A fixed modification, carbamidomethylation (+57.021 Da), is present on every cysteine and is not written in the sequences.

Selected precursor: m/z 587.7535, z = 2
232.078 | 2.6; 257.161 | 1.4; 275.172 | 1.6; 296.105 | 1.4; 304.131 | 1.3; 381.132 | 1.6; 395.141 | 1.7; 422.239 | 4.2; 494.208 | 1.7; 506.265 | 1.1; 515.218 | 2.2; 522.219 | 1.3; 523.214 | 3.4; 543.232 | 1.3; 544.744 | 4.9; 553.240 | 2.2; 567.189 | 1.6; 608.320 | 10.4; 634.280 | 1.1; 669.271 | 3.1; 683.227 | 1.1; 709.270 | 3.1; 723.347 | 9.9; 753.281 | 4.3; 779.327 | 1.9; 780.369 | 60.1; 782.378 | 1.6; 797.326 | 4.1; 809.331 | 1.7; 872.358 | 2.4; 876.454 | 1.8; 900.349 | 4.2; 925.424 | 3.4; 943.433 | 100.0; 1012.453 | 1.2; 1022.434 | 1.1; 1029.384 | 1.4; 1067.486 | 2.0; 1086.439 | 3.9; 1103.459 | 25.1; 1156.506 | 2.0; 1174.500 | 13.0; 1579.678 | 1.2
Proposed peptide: ACYGDWFQK (99%)
Intensity explained: 83%; Backbone bonds with an ion: 7 of 8; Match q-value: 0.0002; Protein: Elicitin protein SOL2C-D-E (AM587_10014424, W2GDH4); Location: 15-23; Observed mass: 1173.492 Da; Order taken from the database: Q8-K9
Fragment assignments:
* 232.078 = b2
* 257.161 = y2-18
* 275.172 = y2
* 395.141 = b3
* 422.239 = y3
* 543.232 = y8-18(2+)
* 567.189 = b5
* 608.320 = y4
* 723.347 = y5
* 753.281 = b6
* 780.369 = y6
* 900.349 = b7
* 925.424 = y7-18
* 943.433 = y7
* 1086.439 = y8-17
* 1103.459 = y8
* 1174.500 = prec

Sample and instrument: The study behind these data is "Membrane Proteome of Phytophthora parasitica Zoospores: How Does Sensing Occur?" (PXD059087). The analysed material came from Phytophthora nicotianae. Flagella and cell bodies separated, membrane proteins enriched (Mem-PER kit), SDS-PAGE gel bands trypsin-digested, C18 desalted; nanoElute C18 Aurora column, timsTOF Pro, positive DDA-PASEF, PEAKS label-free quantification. Sample details: material: zoospore flagella membrane fraction; time: zoospore stage; medium: V8 liquid medium, then 2% water agar for 7 days, zoospores released in water; extract: membrane-enriched (Mem-PER), SDS-PAGE gel band in-gel tryptic digest. Enzymatic digestion was performed using trypsin. MS/MS acquired on timsTOF Pro.